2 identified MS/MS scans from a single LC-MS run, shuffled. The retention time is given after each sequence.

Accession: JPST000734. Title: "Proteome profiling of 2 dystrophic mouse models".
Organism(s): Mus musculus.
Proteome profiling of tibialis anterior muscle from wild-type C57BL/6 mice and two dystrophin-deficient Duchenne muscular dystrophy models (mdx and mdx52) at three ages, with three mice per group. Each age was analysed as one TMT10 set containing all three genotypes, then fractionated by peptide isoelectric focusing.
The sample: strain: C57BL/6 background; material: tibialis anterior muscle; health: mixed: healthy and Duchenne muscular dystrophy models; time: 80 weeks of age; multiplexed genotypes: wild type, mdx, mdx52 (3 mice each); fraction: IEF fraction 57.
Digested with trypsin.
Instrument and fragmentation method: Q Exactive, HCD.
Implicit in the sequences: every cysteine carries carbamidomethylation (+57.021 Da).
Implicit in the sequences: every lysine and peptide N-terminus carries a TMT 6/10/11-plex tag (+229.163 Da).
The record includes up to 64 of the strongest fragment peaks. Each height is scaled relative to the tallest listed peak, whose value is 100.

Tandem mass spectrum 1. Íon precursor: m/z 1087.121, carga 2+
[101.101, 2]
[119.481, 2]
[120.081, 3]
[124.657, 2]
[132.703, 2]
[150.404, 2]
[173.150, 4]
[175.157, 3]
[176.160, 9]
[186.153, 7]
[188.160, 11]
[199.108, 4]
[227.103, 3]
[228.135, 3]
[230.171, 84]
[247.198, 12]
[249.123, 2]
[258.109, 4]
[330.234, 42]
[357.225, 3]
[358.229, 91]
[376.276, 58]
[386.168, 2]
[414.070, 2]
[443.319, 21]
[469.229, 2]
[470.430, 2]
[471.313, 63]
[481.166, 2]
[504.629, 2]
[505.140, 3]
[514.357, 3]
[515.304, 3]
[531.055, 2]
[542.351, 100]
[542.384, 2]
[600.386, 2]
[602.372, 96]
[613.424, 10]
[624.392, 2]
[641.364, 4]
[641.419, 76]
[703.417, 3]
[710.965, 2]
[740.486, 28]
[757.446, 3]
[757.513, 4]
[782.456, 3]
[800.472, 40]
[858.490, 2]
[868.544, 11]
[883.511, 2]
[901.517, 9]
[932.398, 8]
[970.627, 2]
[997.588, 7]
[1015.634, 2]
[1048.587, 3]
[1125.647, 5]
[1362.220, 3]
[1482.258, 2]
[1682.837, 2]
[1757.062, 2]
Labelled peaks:
y1 376.276
y3 602.372
y4 703.417
y5 800.472
y6 901.517
y7 1048.587
b1 358.229
b2 471.313
b3 542.351
b4 641.419
b5 740.486
b6 868.544
b7 997.588
b8 1125.647
y5-H2O 782.456
y6-H2O 883.511
b4-NH3 624.392
a1 330.234
a2 443.319
a3 514.357
a4 613.424
internal-TP 199.108
internal-PE 227.103
internal-VQ 228.135
internal-FT 249.123
internal-QE 258.109
internal-QEQ 386.168
imm F 120.081
intact tag 230.171
Best hit: QIAVVQEQFTPTPEK
Estimated probability: 0.99
Other possibilities: nothing close
Eluted at 47.3 min

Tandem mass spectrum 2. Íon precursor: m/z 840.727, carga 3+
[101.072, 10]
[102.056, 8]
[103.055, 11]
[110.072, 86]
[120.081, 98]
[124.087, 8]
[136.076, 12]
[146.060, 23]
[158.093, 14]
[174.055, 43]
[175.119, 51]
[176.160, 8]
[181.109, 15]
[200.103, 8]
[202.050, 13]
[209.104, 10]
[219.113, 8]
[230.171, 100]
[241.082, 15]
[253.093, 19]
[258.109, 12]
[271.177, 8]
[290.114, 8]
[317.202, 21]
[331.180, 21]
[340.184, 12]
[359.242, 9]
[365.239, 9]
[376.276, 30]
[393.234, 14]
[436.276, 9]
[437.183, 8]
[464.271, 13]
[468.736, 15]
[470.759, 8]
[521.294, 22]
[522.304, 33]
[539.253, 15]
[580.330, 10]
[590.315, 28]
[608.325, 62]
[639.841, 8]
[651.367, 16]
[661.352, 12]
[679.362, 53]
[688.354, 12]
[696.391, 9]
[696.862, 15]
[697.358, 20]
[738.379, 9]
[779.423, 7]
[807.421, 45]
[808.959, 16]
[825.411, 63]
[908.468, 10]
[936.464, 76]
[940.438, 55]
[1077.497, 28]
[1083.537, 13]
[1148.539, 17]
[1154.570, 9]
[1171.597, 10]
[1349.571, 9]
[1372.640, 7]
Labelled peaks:
y1 175.119
y3 359.242
y4 522.304
y6 738.379
y7 825.411
y8 940.438
y9 1077.497
y9^2 539.253
y10 1148.539
b1 317.202
b2 464.271
b3 521.294
b4 608.325
b5 679.362
b6 807.421
b7 936.464
b8 1083.537
b9 1154.570
b10 1372.640
y1-NH3 158.093
y2-NH3 271.177
y11-NH3 1349.571
b4-H2O 590.315
b5-H2O 661.352
a2 436.276
a4 580.330
a5 651.367
a6 779.423
a7 908.468
internal-AH-CO 181.109
internal-AQ 200.103
internal-AH 209.104
internal-FA 219.113
internal-HD 253.093
internal-QE 258.109
internal-AW(diox) 290.114
internal-FAW(diox) 437.183
imm Q 101.072
imm E 102.056
imm H 110.072
imm F 120.081
imm Y 136.076
intact tag 230.171
Best hit: SFGSAQEFAW(diox)AHDSSEYAIR
Estimated probability: 0.90
Other possibilities: nothing close
Eluted at 45.2 min